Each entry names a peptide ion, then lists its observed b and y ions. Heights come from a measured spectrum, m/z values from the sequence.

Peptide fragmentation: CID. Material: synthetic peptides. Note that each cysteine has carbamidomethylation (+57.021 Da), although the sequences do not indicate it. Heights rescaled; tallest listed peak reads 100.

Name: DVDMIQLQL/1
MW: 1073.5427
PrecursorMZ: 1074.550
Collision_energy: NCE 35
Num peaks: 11
330.130 3 b3
373.245 2 y3
461.170 6 b4
501.303 11 y4
574.254 18 b5
614.387 4 y5
702.313 19 b6
745.428 1 y6
815.397 100 b7
860.455 2 y7
943.455 71 b8

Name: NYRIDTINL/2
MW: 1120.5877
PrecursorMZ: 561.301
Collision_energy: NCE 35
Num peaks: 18
246.145 42 y2
274.153 5 b4(2+)
278.114 5 b2
359.229 9 y3
382.190 15 b6(2+)
422.748 1 y7(2+)
434.215 11 b3
460.277 18 y4
495.754 93 b8(2+)
504.280 7 y8(2+)
547.299 3 b4
575.304 4 y5
662.326 11 b5
688.388 4 y6
763.373 12 b6
844.489 9 y7
876.457 100 b7
990.500 16 b8

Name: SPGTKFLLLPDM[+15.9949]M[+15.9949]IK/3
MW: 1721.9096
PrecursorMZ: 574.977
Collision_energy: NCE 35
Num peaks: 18
383.677 100 y6(2+)
422.750 7 b8(2+)
440.219 13 y7(2+)
471.256 6 b5
479.292 51 b9(2+)
496.761 1 y8(2+)
527.818 2 b10(2+)
553.303 4 y9(2+)
554.268 2 y4
669.295 3 y5
731.409 4 b7
732.367 3 b13(2+)
766.347 94 y6
769.920 5 y13(2+)
788.909 3 b14(2+)
844.493 25 b8
879.431 3 y7
957.577 30 b9

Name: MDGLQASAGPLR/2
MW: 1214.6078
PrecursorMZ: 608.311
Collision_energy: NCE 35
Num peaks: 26
175.119 4 y1
247.075 4 b2
288.203 2 y2
300.677 4 y6(2+)
304.096 15 b3
385.256 15 y3
400.225 4 y8(2+)
417.180 11 b4
442.277 50 y4
456.767 2 y9(2+)
485.277 9 y10(2+)
513.314 26 y5
542.791 7 y11(2+)
545.239 22 b5
600.346 100 y6
616.276 22 b6
671.383 63 y7
703.308 9 b7
774.345 20 b8
799.442 54 y8
831.367 9 b9
912.526 4 y9
928.419 2 b10
969.548 11 y10
1041.503 7 b11
1084.575 4 y11